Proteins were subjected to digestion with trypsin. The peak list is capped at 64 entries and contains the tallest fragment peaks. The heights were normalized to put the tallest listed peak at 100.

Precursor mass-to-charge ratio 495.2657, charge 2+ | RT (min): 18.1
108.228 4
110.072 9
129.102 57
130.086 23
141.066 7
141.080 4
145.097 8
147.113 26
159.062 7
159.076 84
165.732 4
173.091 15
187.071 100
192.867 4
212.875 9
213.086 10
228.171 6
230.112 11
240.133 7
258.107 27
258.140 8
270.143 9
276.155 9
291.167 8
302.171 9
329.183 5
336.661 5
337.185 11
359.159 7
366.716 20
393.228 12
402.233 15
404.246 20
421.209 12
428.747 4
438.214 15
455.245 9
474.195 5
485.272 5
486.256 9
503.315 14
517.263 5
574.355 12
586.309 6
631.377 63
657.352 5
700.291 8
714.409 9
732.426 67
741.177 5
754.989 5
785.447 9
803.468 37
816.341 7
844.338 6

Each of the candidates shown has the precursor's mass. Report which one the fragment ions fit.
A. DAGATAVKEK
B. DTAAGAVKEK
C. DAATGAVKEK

Result: C, DAATGAVKEK.

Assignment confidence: 99%
Peak annotations:
y1-H2O 129.10
y1-NH3 130.09
AT-CO internal 145.10
y1 147.11
a2 159.08
AT internal 173.09
b2 187.07
VK internal 228.17
a3 230.11
b3 258.11
y2-H2O 258.14
y2 276.16
TGAV internal 329.18
b4 359.16
y7²⁺ 366.72
y8-H2O²⁺ 393.23
y8²⁺ 402.23
y3 404.25
y9-H2O²⁺ 428.75
precursor-H2O²⁺ 486.26
y4 503.32
y5 574.36
y6 631.38
y7-H2O 714.41
y7 732.43
y8-H2O 785.45
y8 803.47